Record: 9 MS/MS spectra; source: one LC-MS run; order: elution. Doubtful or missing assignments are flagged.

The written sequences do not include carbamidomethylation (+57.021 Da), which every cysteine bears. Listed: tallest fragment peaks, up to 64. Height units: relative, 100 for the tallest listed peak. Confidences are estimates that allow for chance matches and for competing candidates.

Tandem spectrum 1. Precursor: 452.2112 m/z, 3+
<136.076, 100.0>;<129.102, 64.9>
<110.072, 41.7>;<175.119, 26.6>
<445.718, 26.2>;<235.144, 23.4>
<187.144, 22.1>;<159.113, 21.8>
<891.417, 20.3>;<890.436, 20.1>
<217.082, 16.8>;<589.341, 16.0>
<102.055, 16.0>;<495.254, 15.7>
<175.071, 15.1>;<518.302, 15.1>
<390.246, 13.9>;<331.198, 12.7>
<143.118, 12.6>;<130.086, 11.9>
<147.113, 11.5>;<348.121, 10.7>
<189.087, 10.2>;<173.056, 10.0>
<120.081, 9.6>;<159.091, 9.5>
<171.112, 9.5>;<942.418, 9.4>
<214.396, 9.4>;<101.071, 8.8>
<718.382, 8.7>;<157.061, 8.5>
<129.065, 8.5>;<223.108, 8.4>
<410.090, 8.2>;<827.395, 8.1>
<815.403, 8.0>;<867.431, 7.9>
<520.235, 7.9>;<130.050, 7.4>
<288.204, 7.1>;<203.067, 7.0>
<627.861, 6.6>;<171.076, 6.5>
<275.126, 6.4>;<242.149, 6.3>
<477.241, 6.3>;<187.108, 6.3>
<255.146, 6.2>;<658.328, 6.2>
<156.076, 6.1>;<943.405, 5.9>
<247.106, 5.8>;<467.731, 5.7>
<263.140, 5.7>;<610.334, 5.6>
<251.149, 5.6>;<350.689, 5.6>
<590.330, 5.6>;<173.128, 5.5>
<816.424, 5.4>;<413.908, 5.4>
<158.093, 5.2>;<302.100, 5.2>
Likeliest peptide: unidentified

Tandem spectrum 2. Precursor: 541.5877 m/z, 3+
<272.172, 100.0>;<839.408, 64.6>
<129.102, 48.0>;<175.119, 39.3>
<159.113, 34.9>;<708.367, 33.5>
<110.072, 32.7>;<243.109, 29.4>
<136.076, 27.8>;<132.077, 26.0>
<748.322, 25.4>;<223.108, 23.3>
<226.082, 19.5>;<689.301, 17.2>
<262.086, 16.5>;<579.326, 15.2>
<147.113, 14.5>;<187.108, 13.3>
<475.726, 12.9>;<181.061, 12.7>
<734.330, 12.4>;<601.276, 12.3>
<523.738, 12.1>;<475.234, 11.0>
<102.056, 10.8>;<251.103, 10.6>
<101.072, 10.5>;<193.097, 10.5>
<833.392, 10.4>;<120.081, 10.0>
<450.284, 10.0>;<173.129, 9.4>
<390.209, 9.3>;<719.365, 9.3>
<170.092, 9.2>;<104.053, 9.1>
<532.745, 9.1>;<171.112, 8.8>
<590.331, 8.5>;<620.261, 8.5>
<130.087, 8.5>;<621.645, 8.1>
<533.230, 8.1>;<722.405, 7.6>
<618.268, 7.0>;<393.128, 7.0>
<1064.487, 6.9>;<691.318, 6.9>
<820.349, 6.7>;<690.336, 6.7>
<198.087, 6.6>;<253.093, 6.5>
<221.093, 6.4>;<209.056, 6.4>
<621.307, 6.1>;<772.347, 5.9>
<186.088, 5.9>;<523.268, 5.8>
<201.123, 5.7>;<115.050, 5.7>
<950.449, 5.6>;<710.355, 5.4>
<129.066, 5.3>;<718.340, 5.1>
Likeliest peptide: SVAYHDETETVQSR via the M+1 peak
Confidence: 99%
Modified residues: none | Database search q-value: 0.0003 | Source protein: Pre-mRNA-splicing factor SYF1 (DPMN_146474, A0A9D4F741) | Position in protein: 475-488
Ion assignments: 101.072 is immonium Q, 102.056 is immonium E, 110.072 is immonium H, 136.076 is immonium Y, 159.113 is a2, 175.119 is y1, 187.108 is b2, 390.209 is y3, 475.234 is y8^2, 523.738 is y9-H2O^2, 532.745 is y9^2, 590.331 is y5, 601.276 is y10^2, 718.340 is y12^2, 719.365 is y6, 1064.487 is y9

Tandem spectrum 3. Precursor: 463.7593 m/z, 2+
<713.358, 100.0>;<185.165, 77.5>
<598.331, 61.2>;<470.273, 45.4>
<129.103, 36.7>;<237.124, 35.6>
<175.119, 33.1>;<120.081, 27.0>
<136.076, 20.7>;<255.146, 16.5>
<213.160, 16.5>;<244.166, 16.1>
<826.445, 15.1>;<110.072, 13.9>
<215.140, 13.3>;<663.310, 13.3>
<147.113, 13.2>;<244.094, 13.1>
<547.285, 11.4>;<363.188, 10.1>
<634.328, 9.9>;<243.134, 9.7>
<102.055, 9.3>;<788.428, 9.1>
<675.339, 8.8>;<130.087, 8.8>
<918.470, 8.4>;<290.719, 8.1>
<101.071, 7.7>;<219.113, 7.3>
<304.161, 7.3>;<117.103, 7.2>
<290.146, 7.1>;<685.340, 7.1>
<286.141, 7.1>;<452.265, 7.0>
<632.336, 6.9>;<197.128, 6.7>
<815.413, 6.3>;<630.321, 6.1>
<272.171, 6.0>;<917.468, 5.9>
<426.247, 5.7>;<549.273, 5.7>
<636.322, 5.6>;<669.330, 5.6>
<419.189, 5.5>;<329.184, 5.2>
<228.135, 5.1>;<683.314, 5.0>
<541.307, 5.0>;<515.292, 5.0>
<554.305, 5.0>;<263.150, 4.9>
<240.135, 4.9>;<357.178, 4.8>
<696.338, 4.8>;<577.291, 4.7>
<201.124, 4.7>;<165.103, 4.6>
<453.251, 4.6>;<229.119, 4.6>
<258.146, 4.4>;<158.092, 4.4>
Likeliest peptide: VLDGAPTPR via the M+1 peak
Confidence: 99%
Modified residues: none | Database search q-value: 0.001 | Source protein: Basement membrane-specific heparan sulfate proteoglycan core protein (DPMN_129146, A0A9D4H579) | Position in protein: 363-371
Ion assignments: 158.092 is y1-NH3, 175.119 is y1, 185.165 is a2, 201.124 is LD-CO internal, 213.160 is b2, 229.119 is LD internal, 244.094 is DGA internal, 255.146 is y2-NH3, 272.171 is y2, 286.141 is LDG internal, 357.178 is y7^2, 452.265 is y4-H2O, 453.251 is y4-NH3, 470.273 is y4, 541.307 is y5, 598.331 is y6, 696.338 is y7-NH3, 713.358 is y7, 826.445 is y8

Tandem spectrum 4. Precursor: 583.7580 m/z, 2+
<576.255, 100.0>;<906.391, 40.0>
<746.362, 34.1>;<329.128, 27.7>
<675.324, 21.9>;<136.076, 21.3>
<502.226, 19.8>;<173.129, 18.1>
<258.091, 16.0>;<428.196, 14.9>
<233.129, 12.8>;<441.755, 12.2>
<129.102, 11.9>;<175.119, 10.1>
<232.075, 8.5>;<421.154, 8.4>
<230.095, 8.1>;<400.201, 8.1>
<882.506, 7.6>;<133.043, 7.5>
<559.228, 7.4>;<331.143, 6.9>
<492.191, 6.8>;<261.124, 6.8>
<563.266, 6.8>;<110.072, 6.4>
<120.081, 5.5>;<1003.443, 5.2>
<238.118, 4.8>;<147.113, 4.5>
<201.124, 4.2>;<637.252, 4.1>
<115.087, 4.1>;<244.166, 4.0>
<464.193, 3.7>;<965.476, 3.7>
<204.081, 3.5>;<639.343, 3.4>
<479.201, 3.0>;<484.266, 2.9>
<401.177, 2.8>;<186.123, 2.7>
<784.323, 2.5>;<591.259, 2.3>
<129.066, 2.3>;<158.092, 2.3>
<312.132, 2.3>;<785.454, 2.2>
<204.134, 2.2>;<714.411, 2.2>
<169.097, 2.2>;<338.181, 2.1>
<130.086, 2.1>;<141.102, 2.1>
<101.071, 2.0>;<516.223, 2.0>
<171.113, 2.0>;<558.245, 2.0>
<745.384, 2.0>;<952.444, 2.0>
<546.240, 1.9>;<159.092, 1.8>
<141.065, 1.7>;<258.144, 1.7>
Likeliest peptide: no peptide assigned

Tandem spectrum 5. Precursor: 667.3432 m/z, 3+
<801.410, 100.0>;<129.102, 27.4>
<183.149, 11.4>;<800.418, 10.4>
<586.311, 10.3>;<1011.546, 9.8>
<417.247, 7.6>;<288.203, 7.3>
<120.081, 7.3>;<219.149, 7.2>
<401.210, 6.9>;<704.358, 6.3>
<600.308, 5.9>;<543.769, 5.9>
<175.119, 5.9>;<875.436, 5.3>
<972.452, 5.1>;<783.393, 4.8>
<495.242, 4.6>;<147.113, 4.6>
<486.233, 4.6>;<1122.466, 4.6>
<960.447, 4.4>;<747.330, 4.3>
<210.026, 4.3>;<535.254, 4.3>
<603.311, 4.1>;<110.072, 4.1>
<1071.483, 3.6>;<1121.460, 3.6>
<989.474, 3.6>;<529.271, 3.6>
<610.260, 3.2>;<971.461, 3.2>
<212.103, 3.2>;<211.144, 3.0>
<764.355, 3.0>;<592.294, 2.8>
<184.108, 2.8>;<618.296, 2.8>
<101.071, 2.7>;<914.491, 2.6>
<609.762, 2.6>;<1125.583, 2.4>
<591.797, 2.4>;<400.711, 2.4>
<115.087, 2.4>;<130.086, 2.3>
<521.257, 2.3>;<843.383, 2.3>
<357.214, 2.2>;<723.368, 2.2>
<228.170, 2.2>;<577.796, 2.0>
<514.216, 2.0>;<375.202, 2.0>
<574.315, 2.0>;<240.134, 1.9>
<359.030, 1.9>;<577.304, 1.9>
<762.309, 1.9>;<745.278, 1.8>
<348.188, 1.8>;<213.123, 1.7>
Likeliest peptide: no confident match

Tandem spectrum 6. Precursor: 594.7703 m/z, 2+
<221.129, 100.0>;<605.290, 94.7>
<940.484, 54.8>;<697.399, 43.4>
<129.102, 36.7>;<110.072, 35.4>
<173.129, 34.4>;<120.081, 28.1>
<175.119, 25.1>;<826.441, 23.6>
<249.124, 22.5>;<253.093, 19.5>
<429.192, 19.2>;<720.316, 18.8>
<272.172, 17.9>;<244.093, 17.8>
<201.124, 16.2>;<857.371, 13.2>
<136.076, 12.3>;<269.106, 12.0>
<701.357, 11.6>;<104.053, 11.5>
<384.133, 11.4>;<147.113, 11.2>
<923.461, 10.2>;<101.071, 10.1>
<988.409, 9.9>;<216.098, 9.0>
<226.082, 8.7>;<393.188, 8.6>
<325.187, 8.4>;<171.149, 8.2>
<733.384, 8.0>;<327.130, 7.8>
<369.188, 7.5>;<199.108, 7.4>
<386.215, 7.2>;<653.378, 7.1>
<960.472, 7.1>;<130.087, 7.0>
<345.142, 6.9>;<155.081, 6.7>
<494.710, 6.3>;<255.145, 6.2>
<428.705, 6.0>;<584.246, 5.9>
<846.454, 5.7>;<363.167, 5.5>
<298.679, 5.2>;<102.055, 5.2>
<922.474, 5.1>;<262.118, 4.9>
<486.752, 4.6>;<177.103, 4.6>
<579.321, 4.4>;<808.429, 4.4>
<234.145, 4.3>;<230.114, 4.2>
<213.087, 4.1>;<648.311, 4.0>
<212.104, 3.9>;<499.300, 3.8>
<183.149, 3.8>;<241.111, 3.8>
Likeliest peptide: SIMHDPMAMR
Confidence: 99%
Modified residues: none | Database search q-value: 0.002 | Source protein: phosphoenolpyruvate carboxykinase (GTP) (DPMN_174514, A0A9D4E6I1) | Position in protein: 495-504
Ion assignments: 104.053 is immonium M, 110.072 is immonium H, 173.129 is a2, 175.119 is y1, 201.124 is b2, 384.133 is MHD internal, 429.192 is y7^2, 494.710 is y8^2, 584.246 is b5, 605.290 is y5, 720.316 is y6, 857.371 is y7, 988.409 is y8

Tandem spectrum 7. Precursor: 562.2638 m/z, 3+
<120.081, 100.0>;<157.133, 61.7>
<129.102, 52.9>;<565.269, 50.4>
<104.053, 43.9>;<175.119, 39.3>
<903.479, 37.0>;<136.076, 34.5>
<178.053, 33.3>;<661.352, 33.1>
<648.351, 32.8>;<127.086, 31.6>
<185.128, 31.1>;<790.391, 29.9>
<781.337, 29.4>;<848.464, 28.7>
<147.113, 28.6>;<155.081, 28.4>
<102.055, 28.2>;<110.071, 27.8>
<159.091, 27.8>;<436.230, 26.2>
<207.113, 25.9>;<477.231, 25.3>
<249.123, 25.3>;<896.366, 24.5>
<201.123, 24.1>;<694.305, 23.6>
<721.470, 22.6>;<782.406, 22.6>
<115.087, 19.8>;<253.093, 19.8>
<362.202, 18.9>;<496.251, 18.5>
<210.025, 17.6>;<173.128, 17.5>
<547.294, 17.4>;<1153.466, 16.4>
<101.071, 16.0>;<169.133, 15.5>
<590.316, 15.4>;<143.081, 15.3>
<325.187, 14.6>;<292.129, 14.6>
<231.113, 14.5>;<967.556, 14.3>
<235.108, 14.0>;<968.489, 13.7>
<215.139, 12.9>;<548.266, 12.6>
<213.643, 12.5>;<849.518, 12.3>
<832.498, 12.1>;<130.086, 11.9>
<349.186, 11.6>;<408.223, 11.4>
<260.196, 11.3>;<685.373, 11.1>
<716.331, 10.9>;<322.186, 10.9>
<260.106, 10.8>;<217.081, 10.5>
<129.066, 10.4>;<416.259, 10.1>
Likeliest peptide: none found

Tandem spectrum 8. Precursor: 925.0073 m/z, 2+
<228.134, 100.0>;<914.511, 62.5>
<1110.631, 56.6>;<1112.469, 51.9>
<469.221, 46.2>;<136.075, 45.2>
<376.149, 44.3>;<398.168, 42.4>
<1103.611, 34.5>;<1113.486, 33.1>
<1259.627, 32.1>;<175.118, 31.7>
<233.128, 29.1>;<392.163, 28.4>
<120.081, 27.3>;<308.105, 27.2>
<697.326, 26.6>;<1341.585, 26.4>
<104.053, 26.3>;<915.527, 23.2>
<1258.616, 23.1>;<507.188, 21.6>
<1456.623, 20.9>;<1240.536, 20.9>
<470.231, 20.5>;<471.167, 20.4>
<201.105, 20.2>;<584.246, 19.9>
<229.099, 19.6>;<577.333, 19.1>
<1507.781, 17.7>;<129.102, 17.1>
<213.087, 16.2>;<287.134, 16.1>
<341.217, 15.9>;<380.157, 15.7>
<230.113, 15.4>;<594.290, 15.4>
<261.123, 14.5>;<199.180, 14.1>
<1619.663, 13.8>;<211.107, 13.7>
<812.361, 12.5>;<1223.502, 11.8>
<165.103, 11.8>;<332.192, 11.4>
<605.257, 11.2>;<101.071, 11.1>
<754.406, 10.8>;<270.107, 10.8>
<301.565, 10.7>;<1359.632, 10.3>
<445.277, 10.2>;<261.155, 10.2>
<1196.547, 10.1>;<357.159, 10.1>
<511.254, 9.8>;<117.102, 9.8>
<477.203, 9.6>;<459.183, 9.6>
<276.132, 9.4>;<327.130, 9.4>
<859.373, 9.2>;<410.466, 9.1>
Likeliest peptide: VQLPDGQPVPCVLLANK via the M+1 peak
Confidence: 90%
Modified residues: only the fixed ones | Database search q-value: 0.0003 | Source protein: Ras-related protein Rab (DPMN_187578, A0A9D4IAJ9) | Position in protein: 114-130
Ion assignments: 101.071 is immonium Q, 129.102 is y1-H2O, 211.107 is b2-NH3, 228.134 is b2, 261.155 is y2, 270.107 is PDG internal, 332.192 is y3, 341.217 is b3, 357.159 is VPC internal, 398.168 is PDGQ internal, 445.277 is y4, 594.290 is PDGQPV internal, 754.406 is y14^2, 914.511 is y8, 1110.631 is y10, 1507.781 is y14

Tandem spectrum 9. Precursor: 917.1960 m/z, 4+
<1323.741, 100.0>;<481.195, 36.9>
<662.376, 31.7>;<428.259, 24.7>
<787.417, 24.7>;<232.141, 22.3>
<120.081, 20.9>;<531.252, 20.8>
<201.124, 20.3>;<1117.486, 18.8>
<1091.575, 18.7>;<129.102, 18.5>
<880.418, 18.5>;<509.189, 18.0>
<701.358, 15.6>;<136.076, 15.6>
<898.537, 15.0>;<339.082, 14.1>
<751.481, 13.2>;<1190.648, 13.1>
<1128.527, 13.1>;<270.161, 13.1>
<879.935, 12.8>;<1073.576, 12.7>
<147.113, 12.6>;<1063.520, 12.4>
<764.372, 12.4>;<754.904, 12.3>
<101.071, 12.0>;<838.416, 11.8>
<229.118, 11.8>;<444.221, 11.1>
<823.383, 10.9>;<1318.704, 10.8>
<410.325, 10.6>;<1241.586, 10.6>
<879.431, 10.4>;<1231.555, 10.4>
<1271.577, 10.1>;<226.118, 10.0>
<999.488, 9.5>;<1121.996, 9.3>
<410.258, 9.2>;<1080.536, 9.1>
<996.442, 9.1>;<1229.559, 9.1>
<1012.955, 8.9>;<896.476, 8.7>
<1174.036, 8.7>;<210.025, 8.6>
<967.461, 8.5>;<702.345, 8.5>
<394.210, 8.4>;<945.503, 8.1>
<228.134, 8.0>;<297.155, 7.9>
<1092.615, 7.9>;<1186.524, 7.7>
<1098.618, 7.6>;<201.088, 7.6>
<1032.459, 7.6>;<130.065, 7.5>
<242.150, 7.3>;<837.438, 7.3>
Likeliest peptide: EVISIHVGQAGVQIGNACWELYCLEHGISPDGR via the M+1 peak
Confidence: 90%
Modified residues: only the fixed ones | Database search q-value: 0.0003
Ion assignments: 101.071 is immonium Q, 136.076 is immonium Y, 201.124 is a2, 228.134 is AGV internal, 229.118 is b2, 232.141 is y2, 444.221 is y4, 531.252 is y5, 701.358 is y7, 823.383 is y14^2, 838.416 is y8, 945.503 is b9-H2O, 967.461 is y9, 996.442 is y16^2, 1063.520 is y10-NH3, 1073.576 is b11-H2O, 1080.536 is y10, 1091.575 is b11, 1117.486 is y19^2, 1174.036 is y20^2, 1190.648 is b12, 1229.559 is y21-NH3^2, 1318.704 is b13

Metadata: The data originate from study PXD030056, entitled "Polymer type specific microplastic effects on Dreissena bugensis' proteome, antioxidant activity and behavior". Biological source: Dreissena rostriformis bugensis. Quagga mussels (Dreissena bugensis) were exposed for nine days to microplastic particles of polyamide, polyethylene terephthalate, polystyrene or polylactic acid, or to ground mussel shell as a natural particle control. Behaviour, antioxidant enzyme activity and the digestive gland proteome were compared between exposure groups. Sample conditions: material: digestive gland. Cleavage enzyme: trypsin. Instrument: Q Exactive HF-X.